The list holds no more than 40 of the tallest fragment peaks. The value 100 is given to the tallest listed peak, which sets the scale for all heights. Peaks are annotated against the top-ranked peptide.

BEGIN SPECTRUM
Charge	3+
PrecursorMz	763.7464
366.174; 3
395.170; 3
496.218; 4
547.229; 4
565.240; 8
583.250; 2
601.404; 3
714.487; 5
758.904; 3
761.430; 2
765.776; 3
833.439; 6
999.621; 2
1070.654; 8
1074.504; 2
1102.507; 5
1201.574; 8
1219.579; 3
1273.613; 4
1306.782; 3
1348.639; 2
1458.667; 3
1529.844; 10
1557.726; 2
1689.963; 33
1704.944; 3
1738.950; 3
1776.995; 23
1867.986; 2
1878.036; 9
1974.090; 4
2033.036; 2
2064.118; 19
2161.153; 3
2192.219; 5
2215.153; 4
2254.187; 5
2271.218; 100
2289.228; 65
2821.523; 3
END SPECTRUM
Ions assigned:
- 601.404: y5
- 714.487: y6
- 999.621: y9
- 1070.654: y10
- 1306.782: y12
- 761.430: y14++
- 1689.963: y16
- 1776.995: y17
- 1878.036: y18
- 2064.118: y19
- 2161.153: y20
- 1219.579: b11
- 395.170: b3-NH3
- 496.218: b4-NH3
- 583.250: b5-NH3
- 1102.507: b10-H2O
- 1201.574: b11-H2O
- 1458.667: b14-H2O
- 1557.726: b15-H2O
- 2289.228: precursor
Possible peptides:
* QPWTSPASQHVAGEVLSLLLR (prob. 0.99)
Molecular formula: C103H165N29O30
Calculated mass: 2288.2277 Da
Precursor error: -4.5 ppm
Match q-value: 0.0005
From protein: TELO2-interacting protein 2 (Tti2, Q8BGV4)
Residues: 162-182
Precursor neutral mass: 2288.217 Da
Residues whose order the peaks leave open: P6-A7, S8-Q9, H10-V11, G13-V15, S17-R21

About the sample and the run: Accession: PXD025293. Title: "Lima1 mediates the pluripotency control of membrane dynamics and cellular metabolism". Sample origin: Mus musculus. Experimental condition: treatment: proximity-dependent biotinylation of Lima1 interactors; extract: anti-biotin antibody enrichment of biotinylated peptides. For digestion, trypsin was used. Acquisition instrument: timsTOF Pro. Fragments with a clear isotope pattern were recalculated as singly charged ions.